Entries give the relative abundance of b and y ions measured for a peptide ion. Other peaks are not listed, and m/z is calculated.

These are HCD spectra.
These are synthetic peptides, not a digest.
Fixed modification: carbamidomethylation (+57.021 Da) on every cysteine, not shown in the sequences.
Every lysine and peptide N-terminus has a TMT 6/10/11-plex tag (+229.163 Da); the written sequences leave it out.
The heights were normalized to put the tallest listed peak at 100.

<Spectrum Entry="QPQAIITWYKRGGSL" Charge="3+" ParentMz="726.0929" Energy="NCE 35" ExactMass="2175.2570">
<moz>358.229 489.278 583.340 598.343 648.867 654.377 705.409 761.951 767.461 797.469 844.500 861.499 880.545 910.025 981.593 1009.599 1195.678 1296.726 1409.810</moz>
<h>71 4 6 4 4 20 8 5 17 8 6 4 5 100 5 22 4 11 6</h>
<ann>"b1+" "y5+" "b3+" "y8++" "y9++" "b4+" "y10++" "y11++" "b5+" "y12++" "b10++" "y13++" "b6+" "y14++" "b7+" "y7+" "y8+" "y9+" "y10+"</ann>
</Spectrum>

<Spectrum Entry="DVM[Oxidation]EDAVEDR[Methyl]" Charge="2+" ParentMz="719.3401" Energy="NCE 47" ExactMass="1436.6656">
<moz>189.135 304.162 345.197 433.204 444.266 532.273 591.301 603.310 718.337 835.370 847.379</moz>
<h>100 37 77 3 19 3 2 31 5 3 3</h>
<ann>"y1+" "y2+" "b1+" "y3+" "b2+" "y4+" "b3+" "y5+" "y6+" "b5+" "y7+"</ann>
</Spectrum>

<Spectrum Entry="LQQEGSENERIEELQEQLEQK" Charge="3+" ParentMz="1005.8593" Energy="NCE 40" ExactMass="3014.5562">
<moz>343.254 376.276 471.313 504.334 599.371 633.377 700.852 728.414 746.461 757.394 785.435 821.915 872.468 874.520 886.437 942.979 1001.510 1003.562 1007.008 1008.034 1071.529 1072.555 1115.553 1131.621 1135.559 1144.582 1192.101 1256.622 1320.651 1373.747 1502.790 1615.874 1771.866</moz>
<h>100 78 73 67 46 48 9 45 31 4 24 13 34 24 26 8 35 24 16 6 22 6 23 12 16 7 5 10 3 7 5 13 6</h>
<ann>"b1+" "y1+" "b2+" "y2+" "b3+" "y3+" "b10++" "b4+" "y4+" "b11++" "b5+" "b12++" "b6+" "y5+" "b13++" "b14++" "b7+" "y6+" "b15++" "y14++" "b16++" "y15++" "b8+" "y7+" "b17++" "y17++" "b18++" "b19++" "b20++" "y9+" "y10+" "y11+" "b13+"</ann>
</Spectrum>

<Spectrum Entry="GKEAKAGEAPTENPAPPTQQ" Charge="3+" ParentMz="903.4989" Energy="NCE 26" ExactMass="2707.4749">
<moz>147.076 275.135 473.235 570.288 729.948 738.378 765.466 864.517 929.038 986.059 1034.586 1070.104 1529.925</moz>
<h>2 2 4 88 3 3 5 1 8 24 7 100 1</h>
<ann>"y1+" "y2+" "y4+" "y5+" "b8++" "y7+" "b9++" "b11++" "b12++" "b13++" "b14++" "b15++" "b9+"</ann>
</Spectrum>

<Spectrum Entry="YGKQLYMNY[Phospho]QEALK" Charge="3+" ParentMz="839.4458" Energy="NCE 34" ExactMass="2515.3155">
<moz>376.276 393.234 404.260 409.253 450.255 468.289 489.360 524.831 560.397 587.789 606.363 653.309 671.883 689.440 728.905 734.841 817.498 850.420 914.449 935.571 978.970 1014.489 1048.656 1060.528 1062.552 1071.031 1174.571 1211.719 1305.611 1342.759 1468.674</moz>
<h>99 18 14 1 5 40 47 72 62 3 100 3 53 37 62 2 28 35 16 6 26 18 8 8 10 10 12 8 10 3 4</h>
<ann>"y1+" "b1+" "b3++" "y5++" "b2+" "b4++" "y2+" "b5++" "y3+" "y7++" "b6++" "y8++" "b7++" "y4+" "b8++" "y9++" "y5+" "b9++" "b10++" "b4+" "b11++" "b12++" "b5+" "y6+" "y13++" "b13++" "y7+" "b6+" "y8+" "b7+" "y9+"</ann>
</Spectrum>

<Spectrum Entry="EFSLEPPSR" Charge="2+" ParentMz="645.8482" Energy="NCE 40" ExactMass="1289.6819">
<moz>175.119 262.151 359.213 456.257 506.281 585.299 593.313 698.383 706.397 785.415 835.440 932.484</moz>
<h>26 3 33 100 13 2 32 1 19 3 25 7</h>
<ann>"y1+" "y2+" "b1+" "y4+" "b2+" "y5+" "b3+" "y6+" "b4+" "y7+" "b5+" "y8+"</ann>
</Spectrum>